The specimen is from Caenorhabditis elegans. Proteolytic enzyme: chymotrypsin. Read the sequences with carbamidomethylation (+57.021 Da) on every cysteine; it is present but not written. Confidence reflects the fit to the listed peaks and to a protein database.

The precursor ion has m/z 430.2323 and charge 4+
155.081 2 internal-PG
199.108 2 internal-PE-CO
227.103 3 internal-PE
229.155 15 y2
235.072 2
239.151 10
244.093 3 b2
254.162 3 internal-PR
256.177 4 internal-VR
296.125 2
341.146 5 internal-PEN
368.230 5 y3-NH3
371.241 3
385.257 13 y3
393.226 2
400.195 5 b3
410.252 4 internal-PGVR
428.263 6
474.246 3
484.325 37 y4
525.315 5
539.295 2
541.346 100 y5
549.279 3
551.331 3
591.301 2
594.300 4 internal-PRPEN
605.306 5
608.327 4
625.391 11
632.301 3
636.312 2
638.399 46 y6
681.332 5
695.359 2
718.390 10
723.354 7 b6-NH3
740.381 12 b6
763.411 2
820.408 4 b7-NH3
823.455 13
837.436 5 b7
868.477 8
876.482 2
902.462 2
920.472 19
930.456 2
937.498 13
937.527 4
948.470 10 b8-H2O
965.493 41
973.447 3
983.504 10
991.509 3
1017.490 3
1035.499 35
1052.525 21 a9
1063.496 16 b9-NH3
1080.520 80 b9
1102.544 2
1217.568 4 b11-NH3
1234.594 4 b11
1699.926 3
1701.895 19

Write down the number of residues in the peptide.
Residue count: 15.

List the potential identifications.
DQRSPRPENPGVRPL (very high)

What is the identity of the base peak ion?
Assignment for m/z 541.346: y5, i.e. the last 5 residues (GVRPL), charge 1+.

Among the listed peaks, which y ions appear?
y2, y3, y4, y5 and y6.

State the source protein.
Hydroxyacid-oxoacid transhydrogenase, mitochondrial (hphd-1, Q9U2M4), residues 254 to 268.

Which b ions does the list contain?
b2, b3, b6, b7, b9 and b11.